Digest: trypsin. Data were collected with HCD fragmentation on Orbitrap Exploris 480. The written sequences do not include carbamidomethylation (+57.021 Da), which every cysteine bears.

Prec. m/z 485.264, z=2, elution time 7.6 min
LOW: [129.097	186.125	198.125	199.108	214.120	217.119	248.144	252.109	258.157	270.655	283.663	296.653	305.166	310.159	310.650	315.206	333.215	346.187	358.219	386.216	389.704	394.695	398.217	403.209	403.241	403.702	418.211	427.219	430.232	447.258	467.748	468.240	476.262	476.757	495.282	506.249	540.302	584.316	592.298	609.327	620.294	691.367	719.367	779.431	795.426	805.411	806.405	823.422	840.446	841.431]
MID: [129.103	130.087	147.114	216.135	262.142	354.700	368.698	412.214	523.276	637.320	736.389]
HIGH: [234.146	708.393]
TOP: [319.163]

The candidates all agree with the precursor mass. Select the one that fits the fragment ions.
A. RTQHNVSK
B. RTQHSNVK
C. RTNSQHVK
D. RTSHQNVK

A

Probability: 0.99
Peak annotations:
y1-H2O 129.10
y1-NH3 130.09
y1 147.11
internal NV-CO 186.13
internal NV 214.12
y2-H2O 216.14
y2-NH3 217.12
y2 234.15
internal HN 252.11
b2 258.16
b4²⁺ 262.14
b5-H2O²⁺ 310.16
b5-NH3²⁺ 310.65
y3-H2O 315.21
b5²⁺ 319.16
y3 333.22
a3 358.22
b6²⁺ 368.70
b3 386.22
b7-H2O²⁺ 403.21
b7-NH3²⁺ 403.70
b7²⁺ 412.21
y4-NH3 430.23
y4 447.26
precursor-H2O²⁺ 476.26
precursor-NH3²⁺ 476.76
a4 495.28
b4-NH3 506.25
b4 523.28
y5 584.32
a5 609.33
b5-NH3 620.29
b5 637.32
a6 708.39
b6-NH3 719.37
b6 736.39
a7 795.43
b7-H2O 805.41
b7 823.42